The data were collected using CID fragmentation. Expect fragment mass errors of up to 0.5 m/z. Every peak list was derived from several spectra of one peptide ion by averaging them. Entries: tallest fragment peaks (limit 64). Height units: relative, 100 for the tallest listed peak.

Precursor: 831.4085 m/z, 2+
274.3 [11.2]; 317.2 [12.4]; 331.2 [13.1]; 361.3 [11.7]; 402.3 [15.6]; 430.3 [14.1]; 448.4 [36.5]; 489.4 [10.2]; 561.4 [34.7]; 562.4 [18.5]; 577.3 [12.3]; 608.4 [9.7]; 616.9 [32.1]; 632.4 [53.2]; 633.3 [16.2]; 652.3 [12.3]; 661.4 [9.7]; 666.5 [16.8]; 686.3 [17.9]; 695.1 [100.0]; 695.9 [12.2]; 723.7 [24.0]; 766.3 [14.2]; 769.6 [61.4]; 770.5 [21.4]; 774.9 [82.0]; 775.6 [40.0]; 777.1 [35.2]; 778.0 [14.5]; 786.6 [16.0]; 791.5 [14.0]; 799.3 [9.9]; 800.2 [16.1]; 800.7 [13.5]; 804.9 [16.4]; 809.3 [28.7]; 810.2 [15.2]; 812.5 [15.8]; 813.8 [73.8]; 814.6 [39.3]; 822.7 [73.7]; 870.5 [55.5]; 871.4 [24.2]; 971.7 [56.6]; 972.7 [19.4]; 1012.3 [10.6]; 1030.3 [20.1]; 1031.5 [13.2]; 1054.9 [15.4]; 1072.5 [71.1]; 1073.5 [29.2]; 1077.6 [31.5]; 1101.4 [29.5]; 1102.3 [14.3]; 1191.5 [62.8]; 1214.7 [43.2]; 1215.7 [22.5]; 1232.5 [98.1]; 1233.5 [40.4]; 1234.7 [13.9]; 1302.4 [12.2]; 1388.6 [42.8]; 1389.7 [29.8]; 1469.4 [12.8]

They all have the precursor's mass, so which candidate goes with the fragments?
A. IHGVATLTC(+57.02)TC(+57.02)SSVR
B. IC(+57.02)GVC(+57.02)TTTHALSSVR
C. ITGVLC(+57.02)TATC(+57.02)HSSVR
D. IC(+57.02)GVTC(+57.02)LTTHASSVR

Option B. Matched b and y fragment ions: 9 for A, 20 for B, 9 for C and 13 for D.

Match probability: 0.99
Interpreted peaks: 695.1 y13²⁺ or b13²⁺, 1232.5 y11, 774.9 y14²⁺, 822.7 p-H2O²⁺, 1072.5 y10, 769.6 y7, 971.7 y9, 870.5 y8, 632.4 y6, 1214.7 b11, 1388.6 y13 or b13, 1233.5 y11 isotope, 448.4 y4, 561.4 y5, 616.9 y11²⁺, 1101.4 b10, 1073.5 y10 isotope, 871.4 y8 isotope, 1215.7 b11 isotope, 770.5 y7 isotope, 1030.3 b9, 972.7 y9 isotope, 666.5 y12²⁺, 633.3 y6 isotope, 402.3 a4, 1102.3 b10 isotope, 430.3 b4, 1031.5 b9 isotope, 331.2 b3, 361.3 y3, 274.3 y2